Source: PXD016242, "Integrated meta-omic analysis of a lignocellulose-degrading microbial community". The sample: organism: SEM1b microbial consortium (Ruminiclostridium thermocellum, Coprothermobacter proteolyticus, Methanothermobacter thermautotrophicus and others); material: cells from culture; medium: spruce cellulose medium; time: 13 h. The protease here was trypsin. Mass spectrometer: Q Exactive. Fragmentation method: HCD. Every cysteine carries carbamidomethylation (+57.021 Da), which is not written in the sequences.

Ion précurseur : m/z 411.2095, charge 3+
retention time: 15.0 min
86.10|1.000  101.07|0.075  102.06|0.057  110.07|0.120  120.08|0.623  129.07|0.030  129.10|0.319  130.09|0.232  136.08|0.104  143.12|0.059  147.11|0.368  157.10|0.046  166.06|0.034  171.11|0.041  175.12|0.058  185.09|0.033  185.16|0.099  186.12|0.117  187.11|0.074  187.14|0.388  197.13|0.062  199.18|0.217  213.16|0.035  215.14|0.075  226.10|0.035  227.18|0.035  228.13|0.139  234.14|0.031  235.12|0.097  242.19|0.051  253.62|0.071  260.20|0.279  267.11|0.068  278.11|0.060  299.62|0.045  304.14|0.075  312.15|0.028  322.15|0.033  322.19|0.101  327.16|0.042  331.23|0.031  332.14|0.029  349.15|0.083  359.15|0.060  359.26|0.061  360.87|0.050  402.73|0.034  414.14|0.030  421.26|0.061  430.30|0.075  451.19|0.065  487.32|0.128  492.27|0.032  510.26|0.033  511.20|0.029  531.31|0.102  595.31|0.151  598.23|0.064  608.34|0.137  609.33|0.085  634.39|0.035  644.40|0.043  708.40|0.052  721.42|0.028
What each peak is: y1 at 147.11, y2 at 260.20, y3 at 359.26, y4 at 430.30, y5 at 487.32, y6 at 634.39, b2 at 185.09, b3 at 322.15, b4 at 451.19, b4++ at 226.10, b5 at 598.23, b5++ at 299.62, y1-H2O at 129.10, y1-NH3 at 130.09, y2-H2O at 242.19, b3-H2O at 304.14, a2 at 157.10, internal GA-CO at 101.07, internal GA at 129.07, internal AV-CO at 143.12, internal AV at 171.11, internal VL-CO at 185.16, internal VL at 213.16, internal GAV at 228.13, internal PH at 235.12, internal HE at 267.11, internal HEM[Oxidation] at 414.14, internal PHEM[Oxidation] at 511.20, immonium L/I at 86.10, immonium E at 102.06, immonium H at 110.07, immonium F at 120.08
Proposed peptide: SPHEM[Oxidation]FGAVLK
Estimated confidence: confident
Formula: C55H86N14O16S | Calculated mass: 1230.6067 Da | Bonds covered: 9 of 10 | From protein: Hydrogenase, Fe-only (Cthe_0342, A3DCA1) | Organism: Acetivibrio thermocellus | Observed mass: 1230.607 Da | Order not shown by the fragments: S1-P2